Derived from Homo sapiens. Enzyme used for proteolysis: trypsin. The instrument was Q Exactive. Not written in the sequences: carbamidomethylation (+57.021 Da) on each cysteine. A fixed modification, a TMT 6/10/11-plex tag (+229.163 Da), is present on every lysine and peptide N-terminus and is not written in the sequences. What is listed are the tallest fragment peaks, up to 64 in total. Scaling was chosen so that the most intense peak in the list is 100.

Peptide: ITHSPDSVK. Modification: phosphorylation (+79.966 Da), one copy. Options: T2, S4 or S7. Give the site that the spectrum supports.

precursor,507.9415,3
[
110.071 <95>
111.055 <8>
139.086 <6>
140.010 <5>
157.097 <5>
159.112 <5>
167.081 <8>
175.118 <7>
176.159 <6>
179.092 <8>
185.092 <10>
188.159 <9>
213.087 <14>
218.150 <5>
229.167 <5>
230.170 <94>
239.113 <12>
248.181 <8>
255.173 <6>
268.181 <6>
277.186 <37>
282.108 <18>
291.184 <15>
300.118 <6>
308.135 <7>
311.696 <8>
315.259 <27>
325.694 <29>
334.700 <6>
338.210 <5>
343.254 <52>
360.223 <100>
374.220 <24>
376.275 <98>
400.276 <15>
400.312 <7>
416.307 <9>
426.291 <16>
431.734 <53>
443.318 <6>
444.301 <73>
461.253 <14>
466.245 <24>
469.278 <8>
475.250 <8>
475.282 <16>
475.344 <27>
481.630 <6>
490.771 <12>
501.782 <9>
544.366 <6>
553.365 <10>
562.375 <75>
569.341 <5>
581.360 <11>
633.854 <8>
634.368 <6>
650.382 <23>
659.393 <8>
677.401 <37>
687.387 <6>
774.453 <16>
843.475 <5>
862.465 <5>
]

Ion evidence (b3^2 at 291.184, b2 at 444.301 and b3 at 581.360) fits S4, not T2. Checked against y3 at 562.375, y4 at 677.401 and y5 at 774.453: S4 fits, no fit for S7. Modified at S4: ITHS[Phospho]PDSVK.

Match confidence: 99%
Fragment ions: H immonium 110.071 | internal PD-28 185.092 | internal PD 213.087 | cleaved tag 230.170 | internal TH 239.113 | internal PDS-18 282.108 | b3^2 291.184 | internal PDS 300.118 | a1 315.259 | b4-98^2 325.694 | b1 343.254 | b5-98^2 374.220 | y1 376.275 | a2 416.307 | b2-18 426.291 | b6-98^2 431.734 | b2 444.301 | b7-98^2 475.250 | precursor-98^3 475.282 | y2 475.344 | y7-98^2 490.771 | y3-18 544.366 | a3 553.365 | y3 562.375 | b3 581.360 | b4-98 650.382 | y4-18 659.393 | y4 677.401 | y5 774.453 | y6-98 843.475 | b6-98 862.465